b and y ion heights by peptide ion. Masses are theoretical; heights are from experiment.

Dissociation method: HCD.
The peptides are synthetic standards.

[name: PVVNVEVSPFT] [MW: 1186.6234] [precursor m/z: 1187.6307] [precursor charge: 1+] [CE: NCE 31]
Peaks
- 197.13; 16 b2
- 267.13; 4 y2
- 296.20; 7 b3
- 364.19; 20 y3
- 410.24; 76 b4
- 451.22; 13 y4
- 509.31; 37 b5
- 638.35; 100 b6
- 737.42; 31 b7
- 824.45; 18 b8
- 1068.57; 2 b10

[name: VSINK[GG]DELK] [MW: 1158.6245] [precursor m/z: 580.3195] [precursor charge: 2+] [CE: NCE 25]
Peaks
- 147.11; 21 y1
- 187.11; 28 b2
- 260.20; 17 y2
- 389.24; 10 y3
- 414.23; 4 b4
- 430.73; 9 y6²⁺
- 487.27; 64 y7²⁺
- 504.27; 21 y4
- 530.79; 71 y8²⁺
- 656.37; 7 b5
- 746.40; 23 y5
- 771.40; 6 b6
- 860.45; 100 y6
- 900.44; 12 b7
- 973.53; 50 y7
- 1013.53; 12 b8
- 1060.56; 50 y8

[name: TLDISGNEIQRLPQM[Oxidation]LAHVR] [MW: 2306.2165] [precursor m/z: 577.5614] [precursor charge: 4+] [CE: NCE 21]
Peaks
- 215.14; 19 b2
- 330.17; 8 b3
- 443.25; 3 b4
- 484.26; 1 y8²⁺
- 593.32; 9 y15³⁺
- 622.33; 31 y16³⁺
- 660.03; 13 y17³⁺
- 682.88; 4 y11²⁺
- 698.37; 100 y18³⁺
- 739.42; 3 y12²⁺
- 889.48; 2 y15²⁺
- 932.99; 6 y16²⁺

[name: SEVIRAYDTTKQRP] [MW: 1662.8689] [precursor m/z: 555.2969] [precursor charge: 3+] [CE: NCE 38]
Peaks
- 116.07; 18 y1
- 217.08; 65 b2
- 264.67; 6 y4²⁺
- 272.17; 8 y2
- 293.17; 2 b5²⁺
- 315.19; 13 y5²⁺
- 316.15; 10 b3
- 365.71; 19 y6²⁺
- 400.23; 39 y3
- 528.33; 41 y4
- 540.28; 4 y9²⁺
- 585.34; 9 b5
- 618.33; 13 y10²⁺
- 629.37; 27 y5
- 656.37; 8 b6
- 674.87; 45 y11²⁺
- 724.40; 100 y12²⁺
- 730.42; 25 y6
- 788.93; 20 y13²⁺
- 819.44; 7 b7
- 845.45; 9 y7
- 934.46; 42 b8
- 1008.51; 3 y8
- 1035.51; 6 b9
- 1079.55; 5 y9
- 1136.56; 2 b10

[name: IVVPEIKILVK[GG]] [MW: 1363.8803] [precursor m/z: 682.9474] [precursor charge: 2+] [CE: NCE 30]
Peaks
- 213.16; 100 b2
- 261.16; 33 y1
- 312.23; 16 b3
- 360.22; 15 y2
- 473.31; 5 y3
- 527.34; 69 y8²⁺
- 538.32; 1 b5
- 576.87; 23 y9²⁺
- 586.39; 3 y4
- 714.49; 5 y5
- 827.57; 9 y6
- 892.59; 10 b8
- 956.61; 5 y7
- 1005.67; 5 b9
- 1053.67; 91 y8
- 1104.74; 2 b10
- 1152.74; 12 y9

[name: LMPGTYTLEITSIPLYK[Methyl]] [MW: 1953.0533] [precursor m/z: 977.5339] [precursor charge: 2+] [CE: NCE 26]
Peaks
- 534.33; 8 y4
- 734.44; 3 y6
- 835.49; 7 y7
- 855.47; 100 y15²⁺
- 920.99; 1 y16²⁺
- 948.58; 6 y8
- 1077.62; 9 y9
- 1119.58; 1 b10
- 1190.70; 3 y10
- 1291.75; 5 y11
- 1454.81; 3 y12
- 1709.94; 1 y15

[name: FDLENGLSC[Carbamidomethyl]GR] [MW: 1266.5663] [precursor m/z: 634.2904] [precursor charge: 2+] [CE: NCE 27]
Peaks
- 175.12; 2 y1
- 232.14; 8 y2
- 263.10; 43 b2
- 376.19; 22 b3
- 382.18; 2 y7²⁺
- 392.17; 15 y3
- 446.70; 1 y8²⁺
- 479.20; 65 y4
- 503.24; 16 y9²⁺
- 505.23; 15 b4
- 592.29; 22 y5
- 619.27; 6 b5
- 649.31; 60 y6
- 676.29; 3 b6
- 763.35; 100 y7
- 789.38; 3 b7
- 892.39; 59 y8
- 1005.48; 26 y9
- 1120.51; 11 y10